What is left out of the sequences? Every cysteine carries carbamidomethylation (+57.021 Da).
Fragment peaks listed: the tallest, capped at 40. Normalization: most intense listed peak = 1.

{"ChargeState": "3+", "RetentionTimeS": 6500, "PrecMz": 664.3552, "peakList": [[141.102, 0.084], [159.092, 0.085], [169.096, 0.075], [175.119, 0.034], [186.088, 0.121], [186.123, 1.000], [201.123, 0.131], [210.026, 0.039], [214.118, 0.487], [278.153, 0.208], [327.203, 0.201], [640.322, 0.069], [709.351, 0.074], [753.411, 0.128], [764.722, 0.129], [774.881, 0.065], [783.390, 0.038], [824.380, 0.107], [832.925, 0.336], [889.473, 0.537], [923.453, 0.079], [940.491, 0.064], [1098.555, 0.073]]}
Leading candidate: NVIVQTDKAVVDTSKDMK (confidence 0.90)
Elemental formula: C84H147N23O30S
Theoretical neutral mass: 1990.0405 Da
Explained intensity: 75%
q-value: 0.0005
From protein: Basal-body rod modification protein FlgD (flgD, Q88ER4)
Organism: Pseudomonas putida
Observed mass: 1990.044 Da
Residues whose order the peaks leave open: N1-V2, Q5-V10, T13-D16, M17-K18
Identified fragments:
186.123	a2
214.118	b2
278.153	y2
327.203	b3
709.351	y6
774.881	y14-NH3++
783.390	y14++
824.380	y7
832.925	y15++
889.473	y16++
923.453	y8

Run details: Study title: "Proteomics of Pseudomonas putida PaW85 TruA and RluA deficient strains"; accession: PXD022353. The sample was obtained from Pseudomonas putida KT2440. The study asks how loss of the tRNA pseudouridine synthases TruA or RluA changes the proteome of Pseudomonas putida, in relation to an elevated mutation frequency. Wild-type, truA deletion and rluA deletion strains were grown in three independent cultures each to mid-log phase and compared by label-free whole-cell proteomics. Recorded for this sample: strain: PaW85 (KT2440 isogenic); material: whole cells; genotype: truA deletion; medium: M9 glucose + casamino acids; time: mid-log phase. The proteins had been digested by trypsin. Data acquired on LTQ Orbitrap XL.